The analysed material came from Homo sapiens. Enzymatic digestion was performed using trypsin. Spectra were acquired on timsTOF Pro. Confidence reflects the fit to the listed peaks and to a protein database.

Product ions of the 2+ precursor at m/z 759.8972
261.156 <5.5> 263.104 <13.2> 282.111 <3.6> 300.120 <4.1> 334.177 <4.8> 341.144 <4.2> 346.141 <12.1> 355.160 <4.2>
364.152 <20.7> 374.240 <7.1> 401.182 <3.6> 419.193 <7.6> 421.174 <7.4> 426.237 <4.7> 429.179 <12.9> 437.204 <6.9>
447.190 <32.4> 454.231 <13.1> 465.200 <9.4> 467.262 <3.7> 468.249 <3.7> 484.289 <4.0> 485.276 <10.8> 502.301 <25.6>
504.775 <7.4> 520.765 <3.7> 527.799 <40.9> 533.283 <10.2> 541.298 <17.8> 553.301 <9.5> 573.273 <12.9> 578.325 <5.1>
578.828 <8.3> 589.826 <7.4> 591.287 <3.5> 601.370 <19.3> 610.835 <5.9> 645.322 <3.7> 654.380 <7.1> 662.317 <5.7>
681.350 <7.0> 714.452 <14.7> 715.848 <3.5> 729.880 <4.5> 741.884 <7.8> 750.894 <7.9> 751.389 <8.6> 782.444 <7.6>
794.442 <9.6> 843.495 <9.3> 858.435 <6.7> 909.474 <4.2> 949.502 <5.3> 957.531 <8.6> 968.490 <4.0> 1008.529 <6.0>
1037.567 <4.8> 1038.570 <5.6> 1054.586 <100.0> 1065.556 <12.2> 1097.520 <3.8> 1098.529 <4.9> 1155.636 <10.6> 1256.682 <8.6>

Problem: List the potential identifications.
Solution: FDTTPNELVQLNK
Chance of being right: 0.99
Not ruled out: none found

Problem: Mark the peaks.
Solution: y2 261.16; b2 263.10; int PNE 341.14; b3-H2O 346.14; b3 364.15; y3 374.24; a4 437.20; b4-H2O 447.19; int PNEL 454.23; b4 465.20; y4-H2O 484.29; y4-NH3 485.28; y4 502.30; y9++ 527.80; int PNELV 553.30; y10++ 578.33; y5 601.37; y6 714.45; p-H2O++ 750.89; p-NH3++ 751.39; y7 843.50; y8 957.53; y9-NH3 1037.57; y9-NH3 M+1 1038.57; y9 1054.59; y10 1155.64; y11 1256.68